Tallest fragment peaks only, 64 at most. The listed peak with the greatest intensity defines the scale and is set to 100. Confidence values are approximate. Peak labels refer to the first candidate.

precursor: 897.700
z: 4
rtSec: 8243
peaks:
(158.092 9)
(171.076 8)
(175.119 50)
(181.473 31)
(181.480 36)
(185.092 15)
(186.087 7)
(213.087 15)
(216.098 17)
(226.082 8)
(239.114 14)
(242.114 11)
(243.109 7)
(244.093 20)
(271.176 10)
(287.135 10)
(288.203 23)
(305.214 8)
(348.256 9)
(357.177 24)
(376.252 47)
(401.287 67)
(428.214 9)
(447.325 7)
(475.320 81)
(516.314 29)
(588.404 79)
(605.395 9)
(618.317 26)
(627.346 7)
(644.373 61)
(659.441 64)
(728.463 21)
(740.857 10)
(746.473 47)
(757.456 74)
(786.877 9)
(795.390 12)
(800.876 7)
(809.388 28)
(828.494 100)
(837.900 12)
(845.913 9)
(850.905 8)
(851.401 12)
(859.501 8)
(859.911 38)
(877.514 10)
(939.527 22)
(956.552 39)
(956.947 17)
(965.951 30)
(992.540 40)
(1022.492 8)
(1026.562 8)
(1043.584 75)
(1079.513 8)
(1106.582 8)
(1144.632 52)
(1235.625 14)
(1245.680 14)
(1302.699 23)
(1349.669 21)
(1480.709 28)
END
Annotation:
175.119: y1 +R
288.203: y2 +I
401.287: y3 +I
516.314: y4 +D
644.373: y5 +Q
757.456: y6 +I
828.494: y7 +A
956.552: y8 +Q
1043.584: y9 +S
1144.632: y10 +T
1245.680: y11 +T
1302.699: y12 +G
376.252: b1 +(tmtpro)-A
475.320: b2 +V
588.404: b3 +L
659.441: b4 +A
746.473: b5 +S
877.514: b6 +M
992.540: b7 +D
1106.582: b8 +N
1235.625: b9 +E
1349.669: b10 +N
1480.709: b11 +M
809.388: b12(2+) +H
859.911: b13(2+) +T
965.951: b15(2+) +PD
1022.492: b16(2+) +I
1079.513: b18(2+) +GG
158.092: y1-NH3
271.176: y2-NH3
627.346: y5-NH3
939.527: y8-NH3
1026.562: y9-NH3
728.463: b5-H2O
859.501: b6-H2O
800.876: b12-NH3(2+)
850.905: b13-H2O(2+)
851.401: b13-NH3(2+)
956.947: b15-H2O(2+)
348.256: a1
447.325: a2
185.092: int PD-CO
186.087: int GQ
213.087: int PD
216.098: int SQ
226.082: int NE-H2O
239.114: int HT
243.109: int GGQ
244.093: int NE
287.135: int QGT
357.177: int IQD
428.214: int AIQD
305.214: cleaved tag
Peptide: (tmtpro)-AVLASMDNENMHTPDIGGQGTTSQAIQDIIR
Est. probability: 99%
Modifications: a TMTpro tag on the N-terminus
Intensity explained: 89%
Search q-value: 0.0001
Protein match: Isocitrate dehydrogenase [NAD] subunit gamma 1, mitochondrial (Idh3g, P70404)
Neutral mass: 3586.771 Da

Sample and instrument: Species in the dataset: Homo sapiens and Mus musculus. Recorded for this sample: run type: fraction series; material: hippocampus; tmt channels: wild type and Crbn knockout mice (4 each); fraction: 7. Protease used: trypsin. Instrument and fragmentation method: Orbitrap Eclipse, HCD.